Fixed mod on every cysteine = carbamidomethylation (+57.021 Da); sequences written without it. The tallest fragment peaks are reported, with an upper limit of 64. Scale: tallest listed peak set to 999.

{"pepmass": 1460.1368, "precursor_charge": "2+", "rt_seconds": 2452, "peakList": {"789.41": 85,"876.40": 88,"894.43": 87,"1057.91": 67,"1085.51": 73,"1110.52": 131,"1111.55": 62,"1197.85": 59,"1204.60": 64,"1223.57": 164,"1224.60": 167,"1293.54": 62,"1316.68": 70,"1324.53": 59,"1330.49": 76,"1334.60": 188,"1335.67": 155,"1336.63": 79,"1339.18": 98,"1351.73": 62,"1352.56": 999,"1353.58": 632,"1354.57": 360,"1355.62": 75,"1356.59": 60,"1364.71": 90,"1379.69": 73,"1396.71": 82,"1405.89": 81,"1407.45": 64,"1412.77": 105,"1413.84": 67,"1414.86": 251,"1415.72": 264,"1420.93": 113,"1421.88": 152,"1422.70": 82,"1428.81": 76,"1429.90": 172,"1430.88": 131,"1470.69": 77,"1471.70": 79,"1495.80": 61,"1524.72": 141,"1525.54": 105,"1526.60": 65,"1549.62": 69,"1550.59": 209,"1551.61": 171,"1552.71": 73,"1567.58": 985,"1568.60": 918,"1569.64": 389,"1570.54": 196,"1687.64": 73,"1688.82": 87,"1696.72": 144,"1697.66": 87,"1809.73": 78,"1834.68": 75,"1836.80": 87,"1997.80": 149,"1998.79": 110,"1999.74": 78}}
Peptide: SRPANHCVYFYGDEISFSCHETSR
Estimated confidence: very likely
Alternative assignments: none
Elemental formula: C125H179N37O41S2
Mass error: +3.1 ppm
Matched intensity: 59%
Backbone bonds with an ion: 9 of 23
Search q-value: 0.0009
Taxon: Homo sapiens
Observed mass: 2918.259 Da
Order taken from the database: S1-V8, G12-D13, S16-F17, C19-R24
Ion assignments: 1352.56 y(11) | 1567.58 b(13) | 1568.60 b(13) M+1 | 1353.58 y(11) M+1 | 1550.59 b(13)-NH3 | 1334.60 y(11)-H2O | 1551.61 b(13)-NH3 M+1 | 1223.57 y(10) | 1335.67 y(11)-H2O M+1 | 1997.80 y(16) | 1696.72 b(14) | 1524.72 y(13) | 1110.52 y(9) | 1998.79 y(16) M+1 | 1525.54 y(13) M+1 | 876.40 y(7) | 1697.66 b(14) M+1 | 894.43 a(8) | 1688.82 y(14) M+1 | 789.41 y(6) | 1809.73 b(15) | 1834.68 y(15) | 1687.64 y(14) | 1085.51 b(9) | 1549.62 b(13)-H2O | 1204.60 a(10) | 1111.55 y(9) M+1

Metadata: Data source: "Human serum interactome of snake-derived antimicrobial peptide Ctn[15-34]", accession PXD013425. Biological source: Homo sapiens. Protease for the digest: trypsin. Which instrument and fragmentation? LTQ Orbitrap Velos and CID. MS2 resolution: low (0.5 m/z tolerance).